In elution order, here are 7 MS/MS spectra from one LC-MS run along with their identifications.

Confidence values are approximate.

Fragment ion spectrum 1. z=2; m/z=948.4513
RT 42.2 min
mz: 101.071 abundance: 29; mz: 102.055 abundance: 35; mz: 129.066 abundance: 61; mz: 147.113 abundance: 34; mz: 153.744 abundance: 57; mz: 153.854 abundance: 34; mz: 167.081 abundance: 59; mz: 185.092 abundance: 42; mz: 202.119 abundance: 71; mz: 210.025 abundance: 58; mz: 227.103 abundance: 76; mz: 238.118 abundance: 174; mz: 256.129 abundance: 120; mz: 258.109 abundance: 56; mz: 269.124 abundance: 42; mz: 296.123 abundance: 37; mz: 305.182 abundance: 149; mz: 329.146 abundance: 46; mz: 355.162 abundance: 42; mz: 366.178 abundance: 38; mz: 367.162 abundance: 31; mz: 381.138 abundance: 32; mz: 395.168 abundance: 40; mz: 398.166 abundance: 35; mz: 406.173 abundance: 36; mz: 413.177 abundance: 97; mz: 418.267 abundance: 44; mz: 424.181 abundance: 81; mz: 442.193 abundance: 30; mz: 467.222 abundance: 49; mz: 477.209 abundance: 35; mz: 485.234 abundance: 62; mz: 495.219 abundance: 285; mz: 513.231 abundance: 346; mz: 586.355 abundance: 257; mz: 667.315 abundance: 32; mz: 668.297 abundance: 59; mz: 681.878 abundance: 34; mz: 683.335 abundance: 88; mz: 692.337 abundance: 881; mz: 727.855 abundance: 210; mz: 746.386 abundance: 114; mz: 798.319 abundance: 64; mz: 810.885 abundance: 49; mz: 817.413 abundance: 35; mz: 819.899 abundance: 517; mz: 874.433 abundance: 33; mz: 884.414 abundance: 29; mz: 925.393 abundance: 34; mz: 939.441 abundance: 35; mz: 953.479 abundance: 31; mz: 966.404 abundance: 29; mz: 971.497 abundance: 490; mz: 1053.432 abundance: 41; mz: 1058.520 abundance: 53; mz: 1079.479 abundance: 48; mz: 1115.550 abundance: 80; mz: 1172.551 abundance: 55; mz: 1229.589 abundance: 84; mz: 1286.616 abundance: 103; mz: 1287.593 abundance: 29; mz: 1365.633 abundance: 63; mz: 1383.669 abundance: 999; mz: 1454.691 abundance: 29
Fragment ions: y1 +K 147.113; y3 +GT 305.182; y4 +L 418.267; y6 +PA 586.355; y7 +C[+57.0215] 746.386; y8 +A 817.413; y9 +G 874.433; y10 +P 971.497; y11 +S 1058.520; y12 +G 1115.550; y14 +GG 1229.589; y15 +G 1286.616; y16 +P 1383.669; y16 2+ 692.337; y17 +A 1454.691; y17 2+ 727.855; y19 2+ +PS 819.899; y20 2+ +E 884.414; b2 +GA 129.066; b3 +E 258.109; b4 +P 355.162; b5 +S 442.193; b6 +A 513.231; b12 925.393; b14 +PG 1079.479; y10-H2O 953.479; y16-H2O 2+ 683.335; y19-H2O 2+ 810.885; b5-H2O 424.181; b6-H2O 495.219; a2 101.071; a6 485.234; prec-H2O 2+ 939.441; internal-PS-H2O 167.081; internal-PS 185.092; internal-EP 227.103; internal-PSA-H2O 238.118; internal-PSA 256.129; internal-PGGG 269.124; internal-PGGGGS 413.177; internal-PSAPGG 467.222; E immonium 102.055
Proposed sequence: GAEPSAPGGGGSPGAC[+57.0215]PALGTK
Certainty: confident, 99%
PTMs: carbamidomethylation on C16
Elemental formula: C78H126N24O29S
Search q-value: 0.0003
Protein: Reticulon-3 (RTN3, O95197)
Neutral mass: 1894.888 Da

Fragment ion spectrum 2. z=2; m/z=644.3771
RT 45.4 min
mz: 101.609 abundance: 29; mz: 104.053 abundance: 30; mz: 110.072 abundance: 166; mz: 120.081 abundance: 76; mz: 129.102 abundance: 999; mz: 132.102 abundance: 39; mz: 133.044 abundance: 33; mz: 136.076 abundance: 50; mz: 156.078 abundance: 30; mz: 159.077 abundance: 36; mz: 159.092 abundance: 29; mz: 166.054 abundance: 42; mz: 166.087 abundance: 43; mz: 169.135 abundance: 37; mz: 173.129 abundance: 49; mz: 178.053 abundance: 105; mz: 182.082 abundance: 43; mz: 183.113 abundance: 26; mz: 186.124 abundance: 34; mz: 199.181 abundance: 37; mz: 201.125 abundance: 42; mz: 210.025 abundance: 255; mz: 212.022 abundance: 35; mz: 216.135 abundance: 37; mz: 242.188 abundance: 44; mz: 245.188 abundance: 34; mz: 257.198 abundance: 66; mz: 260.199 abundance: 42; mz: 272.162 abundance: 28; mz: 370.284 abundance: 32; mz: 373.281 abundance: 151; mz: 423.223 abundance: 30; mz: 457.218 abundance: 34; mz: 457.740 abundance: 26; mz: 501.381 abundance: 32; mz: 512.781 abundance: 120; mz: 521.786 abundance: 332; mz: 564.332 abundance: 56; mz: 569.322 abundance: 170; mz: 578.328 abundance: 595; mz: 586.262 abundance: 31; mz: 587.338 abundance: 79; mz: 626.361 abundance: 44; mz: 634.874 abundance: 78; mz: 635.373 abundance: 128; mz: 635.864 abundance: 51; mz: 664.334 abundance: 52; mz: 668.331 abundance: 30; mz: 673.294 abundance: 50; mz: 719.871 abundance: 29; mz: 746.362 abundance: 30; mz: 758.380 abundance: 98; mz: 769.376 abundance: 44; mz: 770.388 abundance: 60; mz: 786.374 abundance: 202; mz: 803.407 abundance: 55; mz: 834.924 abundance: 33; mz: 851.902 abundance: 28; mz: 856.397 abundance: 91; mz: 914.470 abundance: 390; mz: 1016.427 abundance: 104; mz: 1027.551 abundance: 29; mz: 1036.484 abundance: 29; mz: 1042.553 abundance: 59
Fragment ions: y1 +L 132.102; y2 +L 245.188; y3 +K 373.281; y4 +K 501.381; b4 457.218; b5 +E 586.262; b6 +S 673.294; b7 +I 786.374; b8 +K 914.470; b8 2+ 457.740; b9 +K 1042.553; b9 2+ 521.786; b10 2+ +L 578.328; b9-H2O 2+ 512.781; b10-H2O 2+ 569.322; a7 758.380; prec-H2O 2+ 634.874; prec-NH3 2+ 635.373; internal-SI-CO 173.129; internal-SI-H2O 183.113; internal-SI 201.125; internal-IK 242.188; internal-KK 257.198; internal-IKK 370.284
Proposed sequence: NARDESIKKLL at M+1
Certainty: confident, 99%
PTMs: none
Elemental formula: C55H99N17O18
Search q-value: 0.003
Neutral mass: 1286.740 Da (M+1 peak)

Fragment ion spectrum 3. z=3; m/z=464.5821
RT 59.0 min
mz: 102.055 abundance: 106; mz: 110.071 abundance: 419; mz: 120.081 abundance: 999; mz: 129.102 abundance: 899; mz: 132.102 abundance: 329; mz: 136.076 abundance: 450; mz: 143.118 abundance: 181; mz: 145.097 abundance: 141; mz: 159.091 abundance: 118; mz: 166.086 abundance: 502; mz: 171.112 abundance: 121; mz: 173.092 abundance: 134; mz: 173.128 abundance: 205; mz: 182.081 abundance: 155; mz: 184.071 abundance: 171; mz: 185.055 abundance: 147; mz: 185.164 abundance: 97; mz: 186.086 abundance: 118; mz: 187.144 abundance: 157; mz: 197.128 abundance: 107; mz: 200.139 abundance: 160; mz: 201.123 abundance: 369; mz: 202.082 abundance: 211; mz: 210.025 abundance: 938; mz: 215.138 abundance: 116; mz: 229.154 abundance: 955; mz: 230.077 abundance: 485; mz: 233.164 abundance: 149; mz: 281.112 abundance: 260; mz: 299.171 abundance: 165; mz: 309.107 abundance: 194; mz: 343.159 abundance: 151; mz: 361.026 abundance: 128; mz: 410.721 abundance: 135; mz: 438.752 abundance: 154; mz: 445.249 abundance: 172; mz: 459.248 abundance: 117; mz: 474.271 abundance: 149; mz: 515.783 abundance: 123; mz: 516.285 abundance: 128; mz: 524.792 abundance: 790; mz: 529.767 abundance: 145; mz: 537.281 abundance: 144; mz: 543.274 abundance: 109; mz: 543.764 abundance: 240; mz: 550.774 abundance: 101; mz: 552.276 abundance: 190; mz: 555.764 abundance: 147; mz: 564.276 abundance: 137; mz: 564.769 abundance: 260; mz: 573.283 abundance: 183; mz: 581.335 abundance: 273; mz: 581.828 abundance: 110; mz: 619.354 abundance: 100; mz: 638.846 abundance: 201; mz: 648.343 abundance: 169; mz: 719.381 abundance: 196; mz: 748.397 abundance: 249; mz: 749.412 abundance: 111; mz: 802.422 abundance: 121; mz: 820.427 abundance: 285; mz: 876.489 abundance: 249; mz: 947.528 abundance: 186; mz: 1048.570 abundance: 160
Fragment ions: y1 +L 132.102; y2 +P 229.154; y5 +RFS 619.354; y6 +E 748.397; y7 +K 876.489; y7 2+ 438.752; y8 +A 947.528; y8 2+ 474.271; y9 +T 1048.570; y9 2+ 524.792; y10 2+ +I 581.335; y11 2+ +D 638.846; b2 +ND 230.077; b3 +I 343.159; y4-H2O 445.249; y9-H2O 2+ 515.783; y9-NH3 2+ 516.285; b9-NH3 2+ 529.767; b10-NH3 2+ 573.283; a2 202.082; internal-TA-CO 145.097; internal-TA 173.092; internal-IT-CO 187.144; internal-IT-H2O 197.128; internal-AK 200.139; internal-IT 215.138; E immonium 102.055; F immonium 120.081
Proposed sequence: NDITAKERFSPL at M+1
Certainty: confident, 99%
PTMs: none
Elemental formula: C61H99N17O20
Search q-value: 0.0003
Protein: ATP synthase peripheral stalk subunit OSCP, mitochondrial (ATP5PO, P48047)
Neutral mass: 1390.724 Da (M+1 peak)

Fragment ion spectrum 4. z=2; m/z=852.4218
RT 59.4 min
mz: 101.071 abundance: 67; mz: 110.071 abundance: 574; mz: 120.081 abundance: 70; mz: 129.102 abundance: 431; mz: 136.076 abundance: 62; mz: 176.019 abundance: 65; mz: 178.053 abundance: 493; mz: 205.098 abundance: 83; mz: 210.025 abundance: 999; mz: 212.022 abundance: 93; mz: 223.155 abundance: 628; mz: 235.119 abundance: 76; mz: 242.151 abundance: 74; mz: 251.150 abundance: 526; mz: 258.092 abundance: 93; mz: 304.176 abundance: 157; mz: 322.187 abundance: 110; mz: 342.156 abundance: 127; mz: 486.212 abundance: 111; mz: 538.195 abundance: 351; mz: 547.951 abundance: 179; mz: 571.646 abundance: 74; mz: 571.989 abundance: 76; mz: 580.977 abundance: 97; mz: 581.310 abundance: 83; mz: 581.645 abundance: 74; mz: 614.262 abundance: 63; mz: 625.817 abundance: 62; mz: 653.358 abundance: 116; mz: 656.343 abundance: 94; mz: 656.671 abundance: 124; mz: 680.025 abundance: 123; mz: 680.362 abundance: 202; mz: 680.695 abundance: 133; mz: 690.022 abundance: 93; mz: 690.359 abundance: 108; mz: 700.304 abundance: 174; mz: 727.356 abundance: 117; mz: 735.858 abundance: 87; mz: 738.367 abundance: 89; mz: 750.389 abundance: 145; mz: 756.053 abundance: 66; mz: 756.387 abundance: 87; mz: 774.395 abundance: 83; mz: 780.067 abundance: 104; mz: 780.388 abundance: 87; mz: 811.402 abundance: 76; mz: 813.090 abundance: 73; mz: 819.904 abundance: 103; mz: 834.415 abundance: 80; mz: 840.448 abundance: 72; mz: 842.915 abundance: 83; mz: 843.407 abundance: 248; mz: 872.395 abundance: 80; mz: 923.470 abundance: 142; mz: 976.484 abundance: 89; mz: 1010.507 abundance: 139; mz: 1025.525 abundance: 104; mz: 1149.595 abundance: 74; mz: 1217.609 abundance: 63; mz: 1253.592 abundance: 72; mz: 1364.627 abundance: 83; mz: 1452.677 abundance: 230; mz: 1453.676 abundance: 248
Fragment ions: y1 +W 205.098; y2 +H 342.156; y4 +SG 486.212; y5 +Q 614.262; y6 +L 727.356; y8 +PV 923.470; y9 +S 1010.507; y11 +NE 1253.592; y13 +AQ 1452.677; b2 +HI 251.150; b3 +A 322.187; b9 976.484; b11 +LQ 1217.609; y12-NH3 1364.627; y14-H2O 2+ 774.395; b3-H2O 304.176; a2 223.155; prec-H2O 2+ 842.915; prec-NH3 2+ 843.407; Q immonium 101.071; H immonium 110.071; y13 isotope 1453.676
Proposed sequence: HIAQNESPVLQSGHW at M+1
Certainty: confident, 99%
PTMs: none
Elemental formula: C75H111N23O23
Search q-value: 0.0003
Protein: Serine/threonine-protein kinase TAO2 (TAOK2, Q9UL54)
Neutral mass: 1702.829 Da (M+1 peak)

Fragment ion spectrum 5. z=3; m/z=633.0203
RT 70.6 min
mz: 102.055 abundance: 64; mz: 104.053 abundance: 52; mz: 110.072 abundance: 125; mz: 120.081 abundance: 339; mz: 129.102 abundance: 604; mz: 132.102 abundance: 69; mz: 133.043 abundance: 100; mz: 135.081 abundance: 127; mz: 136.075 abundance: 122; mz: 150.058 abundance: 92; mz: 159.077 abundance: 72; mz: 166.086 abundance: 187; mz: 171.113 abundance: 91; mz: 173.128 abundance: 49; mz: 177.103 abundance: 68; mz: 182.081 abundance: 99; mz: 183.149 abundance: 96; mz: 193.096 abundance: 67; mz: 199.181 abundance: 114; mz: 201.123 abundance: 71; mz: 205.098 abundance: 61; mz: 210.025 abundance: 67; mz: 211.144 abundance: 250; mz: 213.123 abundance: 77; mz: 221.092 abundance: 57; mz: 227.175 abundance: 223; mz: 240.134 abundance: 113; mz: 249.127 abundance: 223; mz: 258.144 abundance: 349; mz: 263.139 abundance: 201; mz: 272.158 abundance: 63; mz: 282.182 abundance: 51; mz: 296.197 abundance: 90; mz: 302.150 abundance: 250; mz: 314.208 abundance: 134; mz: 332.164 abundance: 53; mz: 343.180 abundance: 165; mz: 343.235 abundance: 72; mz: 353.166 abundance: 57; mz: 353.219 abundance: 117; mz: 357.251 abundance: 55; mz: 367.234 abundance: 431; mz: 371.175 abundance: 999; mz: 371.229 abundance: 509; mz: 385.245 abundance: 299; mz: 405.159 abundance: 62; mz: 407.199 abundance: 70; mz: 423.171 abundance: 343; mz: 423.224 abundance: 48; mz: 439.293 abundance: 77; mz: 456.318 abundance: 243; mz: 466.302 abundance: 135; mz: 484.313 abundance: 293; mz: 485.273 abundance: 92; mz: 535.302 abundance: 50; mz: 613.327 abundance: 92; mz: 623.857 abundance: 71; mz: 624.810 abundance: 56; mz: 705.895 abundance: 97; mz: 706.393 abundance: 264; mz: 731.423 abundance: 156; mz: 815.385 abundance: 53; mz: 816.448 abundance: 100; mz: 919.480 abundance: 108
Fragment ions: y3 +PVV 314.208; b2 +AV 171.113; b3 +S 258.144; b4 +L 371.229; b5 +L 484.313; y3-H2O 296.197; b3-H2O 240.134; b4-H2O 353.219; b5-H2O 466.302; a4 343.235; a5 456.318; E immonium 102.055
Proposed sequence: AVSLLQEKEIDNLAGPVV at M+2
Certainty: fairly confident, 90%
PTMs: none
Elemental formula: C84H143N21O28
Neutral mass: 1896.039 Da (M+2 peak)

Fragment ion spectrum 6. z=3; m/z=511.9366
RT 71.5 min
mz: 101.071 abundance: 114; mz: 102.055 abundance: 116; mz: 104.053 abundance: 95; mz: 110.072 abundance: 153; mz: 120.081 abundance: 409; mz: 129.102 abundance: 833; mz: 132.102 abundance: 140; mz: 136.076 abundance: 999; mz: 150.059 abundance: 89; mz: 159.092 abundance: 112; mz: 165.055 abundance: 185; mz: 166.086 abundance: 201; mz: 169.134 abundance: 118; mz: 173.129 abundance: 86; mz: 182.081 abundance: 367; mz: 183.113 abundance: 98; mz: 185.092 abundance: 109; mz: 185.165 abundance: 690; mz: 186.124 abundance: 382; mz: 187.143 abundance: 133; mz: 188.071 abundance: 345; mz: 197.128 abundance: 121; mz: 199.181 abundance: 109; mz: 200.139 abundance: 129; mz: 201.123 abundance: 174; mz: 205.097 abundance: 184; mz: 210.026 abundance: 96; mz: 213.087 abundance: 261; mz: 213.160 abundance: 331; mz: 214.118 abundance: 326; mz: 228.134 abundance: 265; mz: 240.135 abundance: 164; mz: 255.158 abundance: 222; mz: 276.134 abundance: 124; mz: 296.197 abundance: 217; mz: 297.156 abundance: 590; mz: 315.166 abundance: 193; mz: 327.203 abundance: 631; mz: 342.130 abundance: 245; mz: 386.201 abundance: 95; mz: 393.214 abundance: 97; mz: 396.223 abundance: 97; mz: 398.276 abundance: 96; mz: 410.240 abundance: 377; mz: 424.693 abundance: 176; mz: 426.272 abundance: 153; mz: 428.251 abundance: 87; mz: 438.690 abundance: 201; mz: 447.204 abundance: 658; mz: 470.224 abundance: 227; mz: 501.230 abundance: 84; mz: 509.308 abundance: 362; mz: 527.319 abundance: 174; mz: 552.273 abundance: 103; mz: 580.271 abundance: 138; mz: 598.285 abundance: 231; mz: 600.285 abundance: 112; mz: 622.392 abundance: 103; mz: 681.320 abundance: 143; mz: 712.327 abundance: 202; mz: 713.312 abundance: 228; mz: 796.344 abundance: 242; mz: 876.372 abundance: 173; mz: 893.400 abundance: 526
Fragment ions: y1 +Y 182.081; y4 +KQN 552.273; y5 +E 681.320; y6 +D 796.344; y7 +P 893.400; y7 2+ 447.204; b2 +VI 213.160; b3 +N 327.203; b4 +V 426.272; b5 +T 527.319; y7-NH3 876.372; y7-NH3 2+ 438.690; b5-H2O 509.308; b6-H2O 622.392; a2 185.165; a4 398.276; internal-NVT-H2O 297.156; internal-NVT 315.166; internal-PDE 342.130; internal-EKQ 386.201; internal-INVT 428.251; internal-PDEK 470.224; internal-DEKQ 501.230; internal-PDEKQ 598.285; internal-PDEKQN 712.327; Q immonium 101.071; E immonium 102.055; Y immonium 136.076
Proposed sequence: VINVTLPDEKQNY at M+1
Certainty: confident, 99%
PTMs: none
Elemental formula: C68H109N17O23
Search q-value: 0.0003
Protein: ATP-dependent RNA helicase DDX1 (DDX1, Q92499)
Neutral mass: 1532.788 Da (M+1 peak)

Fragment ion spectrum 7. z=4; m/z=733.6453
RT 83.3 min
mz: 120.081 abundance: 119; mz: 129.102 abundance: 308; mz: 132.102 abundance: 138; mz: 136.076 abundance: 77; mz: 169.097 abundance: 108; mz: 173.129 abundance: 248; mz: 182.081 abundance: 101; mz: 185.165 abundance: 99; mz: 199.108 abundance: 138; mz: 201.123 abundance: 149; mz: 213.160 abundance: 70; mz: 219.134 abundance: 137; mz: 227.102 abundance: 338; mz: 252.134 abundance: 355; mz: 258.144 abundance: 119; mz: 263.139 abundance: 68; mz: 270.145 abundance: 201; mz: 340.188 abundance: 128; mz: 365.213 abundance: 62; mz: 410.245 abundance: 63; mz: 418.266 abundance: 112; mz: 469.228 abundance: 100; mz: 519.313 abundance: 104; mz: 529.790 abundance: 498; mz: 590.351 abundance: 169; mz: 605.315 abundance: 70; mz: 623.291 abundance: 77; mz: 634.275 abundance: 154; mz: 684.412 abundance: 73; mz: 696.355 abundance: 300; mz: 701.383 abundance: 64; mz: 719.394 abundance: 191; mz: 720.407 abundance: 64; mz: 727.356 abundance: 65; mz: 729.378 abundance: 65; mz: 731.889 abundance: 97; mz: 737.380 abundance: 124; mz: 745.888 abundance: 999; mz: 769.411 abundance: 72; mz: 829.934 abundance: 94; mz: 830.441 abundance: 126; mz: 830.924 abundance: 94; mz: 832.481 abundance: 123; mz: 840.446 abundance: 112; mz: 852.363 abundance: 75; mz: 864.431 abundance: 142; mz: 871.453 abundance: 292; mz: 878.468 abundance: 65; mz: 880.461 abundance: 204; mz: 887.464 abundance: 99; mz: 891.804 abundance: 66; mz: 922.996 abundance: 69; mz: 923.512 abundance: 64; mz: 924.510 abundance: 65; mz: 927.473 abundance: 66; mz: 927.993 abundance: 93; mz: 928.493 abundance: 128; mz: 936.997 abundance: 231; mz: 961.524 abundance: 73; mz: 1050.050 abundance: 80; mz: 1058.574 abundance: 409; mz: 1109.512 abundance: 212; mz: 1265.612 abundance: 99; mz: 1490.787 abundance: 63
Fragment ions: y1 +L 132.102; y2 +S 219.134; y4 +KA 418.266; y5 +T 519.313; y6 +A 590.351; y7 +E 719.394; y8 +L 832.481; y9 +E 961.524; y10 +P 1058.574; y10 2+ 529.790; b5 623.291; b7 +QL 864.431; b12 2+ 696.355; b13 2+ +V 745.888; b15 2+ +PA 829.934; b16 2+ +T 880.461; b17 2+ +L 936.997; b19 2+ +PE 1050.050; y2-H2O 201.123; y7-H2O 701.383; b13-NH3 2+ 737.380; b16-H2O 2+ 871.453; b17-H2O 2+ 927.993; b17-NH3 2+ 928.493; internal-PA 169.097; internal-PE-CO 199.108; internal-PE 227.102; internal-PAT-H2O 252.134; internal-KE 258.144; internal-PAT 270.145; internal-LPE 340.188; internal-PELE 469.228; b15 2+ isotope 830.441
Proposed sequence: RAHEEQLKEAQAVPATLPELEATKASL at M+1
Certainty: confident, 99%
PTMs: none
Elemental formula: C127H212N36O43
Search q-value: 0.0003
Protein: Plectin (PLEC, Q15149)
Neutral mass: 2930.552 Da (M+1 peak)

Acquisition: The biological source of the sample is Homo sapiens. Experimental condition: material: prefrontal cortex, sarkosyl-insoluble filament extract; clinical group: FTLD-TDP type C; extract: sarkosyl-insoluble, chymotrypsin digest; fraction: 3. enzyme=chymotrypsin. Acquired on Q Exactive Plus with HCD.